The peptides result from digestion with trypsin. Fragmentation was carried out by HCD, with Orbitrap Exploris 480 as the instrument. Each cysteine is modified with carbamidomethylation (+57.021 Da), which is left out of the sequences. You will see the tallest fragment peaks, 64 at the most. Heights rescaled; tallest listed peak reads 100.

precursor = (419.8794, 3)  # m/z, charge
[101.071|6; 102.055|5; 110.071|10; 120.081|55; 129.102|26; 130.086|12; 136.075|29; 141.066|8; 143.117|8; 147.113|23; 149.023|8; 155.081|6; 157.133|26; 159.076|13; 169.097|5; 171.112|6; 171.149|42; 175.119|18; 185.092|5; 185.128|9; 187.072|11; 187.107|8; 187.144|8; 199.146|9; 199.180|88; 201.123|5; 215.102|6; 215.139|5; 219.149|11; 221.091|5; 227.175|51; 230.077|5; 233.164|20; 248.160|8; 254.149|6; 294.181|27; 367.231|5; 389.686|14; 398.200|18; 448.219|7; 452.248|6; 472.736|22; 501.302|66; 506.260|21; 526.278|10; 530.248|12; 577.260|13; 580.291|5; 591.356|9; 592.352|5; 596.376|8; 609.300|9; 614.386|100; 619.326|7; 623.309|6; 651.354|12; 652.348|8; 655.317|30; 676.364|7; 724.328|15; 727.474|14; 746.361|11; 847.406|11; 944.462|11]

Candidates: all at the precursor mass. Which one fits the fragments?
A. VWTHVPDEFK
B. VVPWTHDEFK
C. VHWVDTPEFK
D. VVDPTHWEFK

Answer: D
Totals of matched b and y ions: 2 for A, 4 for B, 2 for C and 9 for D.

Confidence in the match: 99%
Interpreted peaks: y1 (147.113), y2 (294.181), y4 (609.300), y5 (746.361), y6 (847.406), y7 (944.462), y7++ (472.736), y8++ (530.248), b2 (199.146), y1-H2O (129.102), y1-NH3 (130.086), a2 (171.149), imm. E (102.055), imm. H (110.071), imm. F (120.081)